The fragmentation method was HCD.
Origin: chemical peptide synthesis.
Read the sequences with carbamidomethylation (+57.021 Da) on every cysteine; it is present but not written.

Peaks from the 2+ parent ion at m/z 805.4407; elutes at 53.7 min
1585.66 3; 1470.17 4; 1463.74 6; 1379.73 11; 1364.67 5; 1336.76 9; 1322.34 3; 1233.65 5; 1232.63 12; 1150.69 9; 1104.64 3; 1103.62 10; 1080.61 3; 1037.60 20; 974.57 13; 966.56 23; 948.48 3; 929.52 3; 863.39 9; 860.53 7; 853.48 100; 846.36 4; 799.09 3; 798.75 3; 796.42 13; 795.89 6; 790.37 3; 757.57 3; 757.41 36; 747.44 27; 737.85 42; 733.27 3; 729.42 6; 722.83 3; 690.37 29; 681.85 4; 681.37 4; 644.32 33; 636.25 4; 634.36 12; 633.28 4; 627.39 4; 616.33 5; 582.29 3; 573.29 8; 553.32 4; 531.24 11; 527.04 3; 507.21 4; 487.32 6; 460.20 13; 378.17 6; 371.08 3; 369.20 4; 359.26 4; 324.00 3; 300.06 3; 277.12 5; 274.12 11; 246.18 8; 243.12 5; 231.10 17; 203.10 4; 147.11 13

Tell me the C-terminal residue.
K (lysine).

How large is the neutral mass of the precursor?
Computed: 1608.867 Da. Method: (m/z − 1.00728) × 2.

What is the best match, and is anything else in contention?
ICWLAIPEPNGVIK
Certainty: 98%
Competing matches: -

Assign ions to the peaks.
y(1) at 147.11, b(2) at 274.12, y(3) at 359.26, b(3) at 460.20, int(CWLA) at 531.24, b(4) at 573.29, a(5) at 616.33, b(5) at 644.32, b(6) at 757.41, y(8) at 853.48, y(9) at 966.56, y(10) at 1037.60, y(11) at 1150.69, y(12) at 1336.76

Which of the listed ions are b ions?
b2, b3, b4, b5 and b6.

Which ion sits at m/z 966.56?
The peak at m/z 966.56 is y(9): the last 9 residues (IPEPNGVIK), charge 1+.

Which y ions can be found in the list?
y1, y3, y8, y9, y10, y11 and y12.

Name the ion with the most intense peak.
For m/z 853.48, the assignment is y(8): the last 8 residues (PEPNGVIK), charge 1+.